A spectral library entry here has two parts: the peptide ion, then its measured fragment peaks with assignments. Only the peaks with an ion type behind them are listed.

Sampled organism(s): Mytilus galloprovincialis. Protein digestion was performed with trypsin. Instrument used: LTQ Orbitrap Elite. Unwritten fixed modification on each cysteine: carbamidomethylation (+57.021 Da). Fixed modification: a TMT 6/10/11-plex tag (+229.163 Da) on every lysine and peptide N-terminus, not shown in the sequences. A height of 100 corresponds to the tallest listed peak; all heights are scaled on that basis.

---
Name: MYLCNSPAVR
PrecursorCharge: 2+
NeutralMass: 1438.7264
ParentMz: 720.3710
mz_values: [133.043,136.076,175.119,230.171,256.129,257.161,268.166,333.216,361.211,362.113,425.250,442.279,496.279,524.275,529.309,637.357,643.349,769.392,786.354,797.391,803.384,911.434,916.466,970.467,980.452,998.460,1079.536,1166.544,1439.731]
intensity_values: [12,15,37,100,5,8,4,20,27,10,19,11,6,37,9,26,8,7,4,21,20,17,12,13,5,8,25,5,8]
ion: ["imm. C(cam)","imm. Y","y1","cleaved tag","int SPA","y2-NH3","int PAV","a1","b1","int CNS","y4-NH3","y4","a2","b2","y5","b3","y6","a4","y7-NH3","b4","y7","b5","y8","a6","b6-H2O","b6","y9","b8","prec"]
Confidence: 99%

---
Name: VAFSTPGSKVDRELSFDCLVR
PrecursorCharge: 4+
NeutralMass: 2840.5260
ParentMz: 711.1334
mz_values: [112.086,120.080,158.091,175.118,191.116,219.111,230.168,235.106,246.125,257.159,274.120,274.186,301.241,329.236,372.278,400.273,519.345,547.297,547.340,616.359,634.372,647.825,662.322,707.426,735.419,809.394,813.462,896.420,1009.509,1138.544,1257.141,2090.076,2107.101,2295.181,2295.206]
intensity_values: [6,38,9,67,13,7,100,6,8,6,6,7,32,41,6,51,11,72,44,20,42,8,9,14,22,11,13,28,17,16,9,29,39,26,15]
ion: ["imm. R-NH3","imm. F","y1-NH3","y1","int AF-CO","int AF","cleaved tag","int FS","int CL-CO","y2-NH3","int CL","y2","a1","b1","a2","b2","a3","y4","b3","b4-H2O","b4","y10^2+","y5","a5","b5","y6","int PGSKVD","y7","y8","y9","y20^2+","y16-NH3","y16","y18","b17"]
Confidence: 99%

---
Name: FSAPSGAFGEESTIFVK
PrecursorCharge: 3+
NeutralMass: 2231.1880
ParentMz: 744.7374
mz_values: [120.081,159.077,187.072,205.097,230.170,259.093,316.115,334.141,349.244,376.276,377.239,464.270,475.345,507.314,535.308,622.413,719.390,735.496,748.421,758.407,776.415,819.457,847.452,923.572,994.518,1051.542,1152.592,1180.573]
intensity_values: [74,6,14,7,53,6,4,5,5,50,13,27,47,14,71,75,13,15,5,5,58,25,100,10,20,13,5,9]
ion: ["imm. F","int SA","int GE","int FG","cleaved tag","int EE","int GEE","int FGE","a1","y1","b1","b2","y2","a3","b3","y3","b5","y4","a6","b6-H2O","b6","a7","b7","y6","b8","b9","a10","b10"]
Confidence: 99%